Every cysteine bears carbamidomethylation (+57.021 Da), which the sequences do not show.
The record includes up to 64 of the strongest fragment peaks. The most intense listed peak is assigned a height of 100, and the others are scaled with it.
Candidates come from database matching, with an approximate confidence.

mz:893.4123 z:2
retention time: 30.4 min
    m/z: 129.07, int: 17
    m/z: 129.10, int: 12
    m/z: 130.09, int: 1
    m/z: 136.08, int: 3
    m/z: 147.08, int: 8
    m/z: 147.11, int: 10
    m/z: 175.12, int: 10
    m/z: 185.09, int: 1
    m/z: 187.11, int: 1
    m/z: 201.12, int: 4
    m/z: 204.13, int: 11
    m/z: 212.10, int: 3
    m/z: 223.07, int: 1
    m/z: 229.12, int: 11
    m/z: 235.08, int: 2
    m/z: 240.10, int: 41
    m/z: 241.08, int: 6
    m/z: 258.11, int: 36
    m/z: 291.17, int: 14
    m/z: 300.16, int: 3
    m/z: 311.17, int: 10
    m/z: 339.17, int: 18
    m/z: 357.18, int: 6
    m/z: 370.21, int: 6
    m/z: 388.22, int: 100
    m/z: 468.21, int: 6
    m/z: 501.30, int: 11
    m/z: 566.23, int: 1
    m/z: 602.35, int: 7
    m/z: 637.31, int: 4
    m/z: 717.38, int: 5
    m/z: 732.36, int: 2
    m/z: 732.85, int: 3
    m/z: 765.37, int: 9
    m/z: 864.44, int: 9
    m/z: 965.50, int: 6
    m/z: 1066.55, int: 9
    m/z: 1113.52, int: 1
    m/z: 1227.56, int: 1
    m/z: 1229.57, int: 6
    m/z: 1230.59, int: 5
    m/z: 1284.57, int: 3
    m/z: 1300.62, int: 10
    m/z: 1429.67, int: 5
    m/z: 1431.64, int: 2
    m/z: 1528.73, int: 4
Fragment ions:
147.11: y(1)
204.13: y(2)
291.17: y(3)
388.22: y(4)
501.30: y(5)
602.35: y(6)
717.38: y(7)
864.44: y(8)
965.50: y(9)
1066.55: y(10)
1229.57: y(11)
1300.62: y(12)
1429.67: y(13)
1528.73: y(14)
258.11: b(2)
357.18: b(3)
129.10: y(1)-H2O
130.09: y(1)-NH3
187.11: y(2)-NH3
370.21: y(4)-H2O
240.10: b(2)-H2O
241.08: b(2)-NH3
339.17: b(3)-H2O
468.21: b(4)-H2O
185.09: internal PS
201.12: internal VE-CO
229.12: internal VE
235.08: internal AM[+31.9898]
300.16: internal VEA
Top hit: EQVEAM[+31.9898]TTFDTLPSGK
Match probability: 90%
Modified residues: dioxidation on M6 | Monoisotopic mass: 1784.8138 Da | Intensity explained: 81% | Bonds covered: 14 of 15 | Order not fixed by the main ion series: E1-Q2

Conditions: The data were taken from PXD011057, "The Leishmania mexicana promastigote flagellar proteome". This one is from Leishmania mexicana MHOM/GT/2001/U1103. Sample details: run type: fraction series; time: promastigote stage; material: deflagellated cell bodies; extract: detergent-soluble (1% octylglucoside supernatant); fraction: gel slice 3. enzyme=trypsin. The instrument used was Q Exactive.